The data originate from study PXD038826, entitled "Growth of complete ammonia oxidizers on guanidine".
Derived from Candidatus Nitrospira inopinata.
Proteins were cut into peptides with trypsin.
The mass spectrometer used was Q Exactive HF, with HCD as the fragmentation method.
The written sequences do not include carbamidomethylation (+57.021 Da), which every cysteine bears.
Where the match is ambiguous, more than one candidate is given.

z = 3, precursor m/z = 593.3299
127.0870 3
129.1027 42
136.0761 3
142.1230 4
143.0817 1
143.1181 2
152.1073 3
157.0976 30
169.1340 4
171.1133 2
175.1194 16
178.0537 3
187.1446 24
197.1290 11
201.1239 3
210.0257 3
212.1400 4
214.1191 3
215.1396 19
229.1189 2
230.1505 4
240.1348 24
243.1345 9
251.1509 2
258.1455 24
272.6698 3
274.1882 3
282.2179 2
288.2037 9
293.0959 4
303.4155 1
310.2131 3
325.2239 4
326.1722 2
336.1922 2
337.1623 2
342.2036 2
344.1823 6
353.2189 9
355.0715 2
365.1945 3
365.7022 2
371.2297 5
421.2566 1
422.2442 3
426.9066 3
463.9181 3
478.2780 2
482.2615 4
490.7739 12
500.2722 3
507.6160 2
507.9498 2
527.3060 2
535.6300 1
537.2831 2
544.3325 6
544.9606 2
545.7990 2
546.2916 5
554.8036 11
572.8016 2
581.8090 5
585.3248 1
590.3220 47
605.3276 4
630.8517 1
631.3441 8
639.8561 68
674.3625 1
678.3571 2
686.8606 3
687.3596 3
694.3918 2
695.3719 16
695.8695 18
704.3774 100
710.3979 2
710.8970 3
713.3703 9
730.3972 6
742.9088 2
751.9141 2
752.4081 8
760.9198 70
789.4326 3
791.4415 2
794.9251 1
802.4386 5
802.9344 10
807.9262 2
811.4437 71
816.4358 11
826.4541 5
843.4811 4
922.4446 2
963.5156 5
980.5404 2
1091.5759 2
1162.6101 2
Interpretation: [Carbamyl]-LTLEVAQHLGENRVR [strong, 85%] / other [very weak, 15%]
Monoisotopic mass: 1776.9595 Da | Explained intensity: 86% | Source protein: ATP synthase subunit beta (atpD, A0A0S4KNY5) | Position in protein: 47-61 | Observed mass: 1776.968 Da | Order not shown by the fragments: G10-E11, N12-R13
What each peak is: 175.1194 y1+, 274.1882 y2+, 544.3325 y4+, 272.6698 y4++, 730.3972 y6+, 365.7022 y6++, 843.4811 y7+, 422.2442 y7++, 980.5404 y8+, 490.7739 y8++, 554.8036 y9++, 590.3220 y10++, 639.8561 y11++, 704.3774 y12++, 760.9198 y13++, 507.6160 y13+++, 811.4437 y14++, 157.0976 b1+, 258.1455 b2+, 371.2297 b3+, 500.2722 b4+, 802.4386 b14++, 527.3060 y4-NH3+, 713.3703 y6-NH3+, 826.4541 y7-NH3+, 963.5156 y8-NH3+, 1091.5759 y9-NH3+, 545.7990 y9-H2O++, 546.2916 y9-NH3++, 1162.6101 y10-NH3+, 581.8090 y10-NH3++, 630.8517 y11-H2O++, 631.3441 y11-NH3++, 695.3719 y12-H2O++, 695.8695 y12-NH3++, 751.9141 y13-H2O++, 752.4081 y13-NH3++, 802.9344 y14-NH3++, 240.1348 b2-H2O+, 353.2189 b3-H2O+, 482.2615 b4-H2O+, 129.1027 a1+, 230.1505 a2+, 143.1181 int. VA-CO, 171.1133 int. VA, 187.1446 int. TL-CO, 197.1290 int. TL-H2O, 201.1239 int. EV-CO, 215.1396 int. TL, 229.1189 int. EV, 243.1345 int. LE, 251.1509 int. HL, 326.1722 int. TLE-H2O, 337.1623 int. AQH, 342.2036 int. LEV, 344.1823 int. TLE, 507.9498 y13+++ iso1